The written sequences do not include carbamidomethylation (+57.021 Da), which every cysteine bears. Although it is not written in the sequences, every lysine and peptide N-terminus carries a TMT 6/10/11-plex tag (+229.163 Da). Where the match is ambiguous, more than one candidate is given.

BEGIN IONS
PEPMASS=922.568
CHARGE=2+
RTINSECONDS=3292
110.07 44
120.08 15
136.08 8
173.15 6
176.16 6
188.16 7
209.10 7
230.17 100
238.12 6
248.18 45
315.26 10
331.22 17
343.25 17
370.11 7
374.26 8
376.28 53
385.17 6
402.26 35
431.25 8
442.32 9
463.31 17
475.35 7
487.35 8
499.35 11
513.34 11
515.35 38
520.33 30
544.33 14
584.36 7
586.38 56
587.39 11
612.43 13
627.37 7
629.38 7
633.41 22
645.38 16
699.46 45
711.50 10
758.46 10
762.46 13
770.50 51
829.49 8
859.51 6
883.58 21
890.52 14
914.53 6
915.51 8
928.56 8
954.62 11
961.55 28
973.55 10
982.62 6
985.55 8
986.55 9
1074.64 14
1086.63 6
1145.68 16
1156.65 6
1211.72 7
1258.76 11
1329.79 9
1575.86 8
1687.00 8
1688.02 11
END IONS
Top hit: TALALAIAQELGSK
Match confidence: 0.99
Mods: only the fixed ones
Formula: C77[13C]8H148N18[15N]2O24
Calculated mass: 1843.1184 Da
Intensity explained: 56%
Cleavages seen: 13 of 13
Species: Homo sapiens
Observed mass: 1843.121 Da
Residues whose order the peaks leave open: none
Peak labels: 230.17 (tag ion); 586.38 (b4); 376.28 (y1); 770.50 (b6); 699.46 (b5); 402.26 (b2); 520.33 (y3); 961.55 (y7); 633.41 (y4); 883.58 (b7); 331.22 (b1); 463.31 (y2); 1145.68 (y9); 1074.64 (y8); 890.52 (y6); 762.46 (y5); 954.62 (b8); 1258.76 (y10); 1329.79 (y11); 487.35 (a3); 374.26 (a2); 1211.72 (b10)

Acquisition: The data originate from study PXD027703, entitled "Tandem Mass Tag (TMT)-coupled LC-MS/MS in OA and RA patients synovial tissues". The sample derives from Homo sapiens. The peptides come from proteins digested with trypsin. Spectra from Q Exactive, fragmentation method HCD.